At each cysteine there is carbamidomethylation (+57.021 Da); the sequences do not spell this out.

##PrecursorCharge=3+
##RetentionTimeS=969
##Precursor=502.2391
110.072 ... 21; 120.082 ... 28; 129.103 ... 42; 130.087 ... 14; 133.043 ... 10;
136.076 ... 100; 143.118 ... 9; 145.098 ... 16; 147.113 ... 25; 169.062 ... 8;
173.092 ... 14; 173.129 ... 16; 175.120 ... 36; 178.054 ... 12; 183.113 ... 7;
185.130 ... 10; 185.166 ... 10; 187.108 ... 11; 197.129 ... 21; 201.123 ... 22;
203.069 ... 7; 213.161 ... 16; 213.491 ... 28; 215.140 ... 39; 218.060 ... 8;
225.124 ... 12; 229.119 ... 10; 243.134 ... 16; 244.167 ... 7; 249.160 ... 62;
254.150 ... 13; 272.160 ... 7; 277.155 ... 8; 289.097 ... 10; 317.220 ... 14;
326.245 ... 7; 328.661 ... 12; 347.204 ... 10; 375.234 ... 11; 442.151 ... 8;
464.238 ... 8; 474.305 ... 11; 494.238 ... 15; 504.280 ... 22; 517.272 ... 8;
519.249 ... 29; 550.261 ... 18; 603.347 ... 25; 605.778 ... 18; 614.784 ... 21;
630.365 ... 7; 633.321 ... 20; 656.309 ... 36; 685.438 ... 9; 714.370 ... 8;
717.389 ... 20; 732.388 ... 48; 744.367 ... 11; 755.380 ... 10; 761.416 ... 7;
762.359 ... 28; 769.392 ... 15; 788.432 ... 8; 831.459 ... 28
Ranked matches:
1. YIEGDSALHGDTAR: 0.99
Formula: C63H97N19O24
Monoisotopic mass: 1503.6954 Da
Explained intensity: 35%
Backbone bonds with an ion: 8 of 13
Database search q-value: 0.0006
Protein: MAM and LDL-receptor class A domain-containing protein 1 isoform X1 (wu:fb63a08, A0AC58HW96)
Stretches of unproven order: Y1-I2, G4-D5, S6-A7, G10-D11, T12-A13
Ion assignments: 110.07 immonium H; 136.08 immonium Y; 175.12 y1; 249.16 a2; 254.15 int SAL-H2O; 272.16 int SAL; 277.16 b2; 328.66 y6^2+; 347.20 y3; 464.24 y9^2+; 519.25 y5; 550.26 y11^2+; 605.78 y12-H2O^2+; 614.78 y12^2+; 656.31 y6; 769.39 y7

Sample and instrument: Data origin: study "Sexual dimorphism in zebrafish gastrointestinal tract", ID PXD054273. The sample material stems from Danio rerio. Sample details: material: gastrointestinal tract. Enzymatic digestion was performed using trypsin. The instrument was Q Exactive HF, and the fragmentation method was HCD.